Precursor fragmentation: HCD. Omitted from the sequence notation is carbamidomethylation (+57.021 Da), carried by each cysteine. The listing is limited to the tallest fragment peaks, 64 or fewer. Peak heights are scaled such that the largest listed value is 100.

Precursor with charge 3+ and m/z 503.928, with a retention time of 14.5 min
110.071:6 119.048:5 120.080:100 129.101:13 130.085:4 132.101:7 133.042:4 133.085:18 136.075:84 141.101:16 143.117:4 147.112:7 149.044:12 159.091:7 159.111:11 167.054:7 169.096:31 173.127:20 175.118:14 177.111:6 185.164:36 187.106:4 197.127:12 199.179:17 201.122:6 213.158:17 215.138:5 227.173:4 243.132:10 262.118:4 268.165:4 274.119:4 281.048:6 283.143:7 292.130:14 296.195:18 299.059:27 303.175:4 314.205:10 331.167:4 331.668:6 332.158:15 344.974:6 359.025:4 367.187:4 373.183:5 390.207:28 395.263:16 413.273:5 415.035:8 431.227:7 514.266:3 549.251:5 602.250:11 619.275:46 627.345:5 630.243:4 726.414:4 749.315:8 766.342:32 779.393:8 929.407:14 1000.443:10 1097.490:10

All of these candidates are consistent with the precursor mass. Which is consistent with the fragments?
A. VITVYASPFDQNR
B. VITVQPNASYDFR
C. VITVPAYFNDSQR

VITVPAYFNDSQR, choice C. Series b and y, matched ions: 6 for A, 6 for B and 12 for C.

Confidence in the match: very high
Matched peaks: 120.080 F immonium | 136.075 Y immonium | 619.275 y5 | 185.164 a2 | 766.342 y6 | 169.096 internal PA | 390.207 y3 | 173.127 internal TV-CO | 296.195 b3-H2O | 213.158 b2 | 395.263 b4-H2O | 141.101 internal PA-CO | 332.158 internal PAY | 929.407 y7 | 175.118 y1 | 197.127 internal VP | 602.250 y5-NH3 | 314.205 b3 | 1000.443 y8 | 1097.490 y9 | 749.315 y6-NH3 | 431.227 internal VPAY | 201.122 internal TV | 549.251 y9++ | 373.183 y3-NH3 | 215.138 internal IT | 413.273 b4 | 303.175 y2 | 726.414 b7-H2O | 268.165 internal VPA | 262.118 internal FN